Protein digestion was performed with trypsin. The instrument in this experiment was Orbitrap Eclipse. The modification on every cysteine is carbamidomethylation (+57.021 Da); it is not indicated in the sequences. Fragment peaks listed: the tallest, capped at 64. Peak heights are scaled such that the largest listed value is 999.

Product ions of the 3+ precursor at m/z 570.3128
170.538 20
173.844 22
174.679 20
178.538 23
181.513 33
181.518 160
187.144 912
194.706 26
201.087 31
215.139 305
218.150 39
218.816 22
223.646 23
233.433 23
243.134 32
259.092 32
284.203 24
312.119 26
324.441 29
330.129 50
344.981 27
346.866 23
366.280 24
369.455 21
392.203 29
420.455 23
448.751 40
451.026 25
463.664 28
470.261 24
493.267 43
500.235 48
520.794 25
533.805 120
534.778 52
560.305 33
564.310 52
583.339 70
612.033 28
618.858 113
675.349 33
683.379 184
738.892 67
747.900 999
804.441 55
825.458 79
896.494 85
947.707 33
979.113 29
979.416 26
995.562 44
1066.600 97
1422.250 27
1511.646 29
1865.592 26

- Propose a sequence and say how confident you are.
  TLEEAVAVAHKDQVAK 0.99

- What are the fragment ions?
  [(747.900, "y14++"), (187.144, "a2+"), (215.139, "b2+"), (683.379, "y13++"), (533.805, "y10++"), (618.858, "y12++"), (1066.600, "y10+"), (896.494, "y8+"), (825.458, "y7+"), (583.339, "y11++"), (738.892, "y14-H2O++"), (804.441, "y15++"), (564.310, "p-H2O+++"), (330.129, "int(EEA)"), (995.562, "y9+"), (448.751, "y8++"), (218.150, "y2+"), (560.305, "y5+"), (243.134, "int(LE)"), (259.092, "int(EE)"), (201.087, "int(EA)"), (312.119, "int(EEA-H2O)")]

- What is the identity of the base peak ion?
  mz=747.900; ion=y14++; description=the last 14 residues (EEAVAVAHKDQVAK), charge 2+

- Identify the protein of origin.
  Uncharacterized protein (CHLRE_16g688450v5, A0A2K3CU42), residues 103 to 118.

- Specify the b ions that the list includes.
  b2.

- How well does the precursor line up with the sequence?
  Compared with the calculated m/z (570.3125), the error amounts to +0.6 ppm.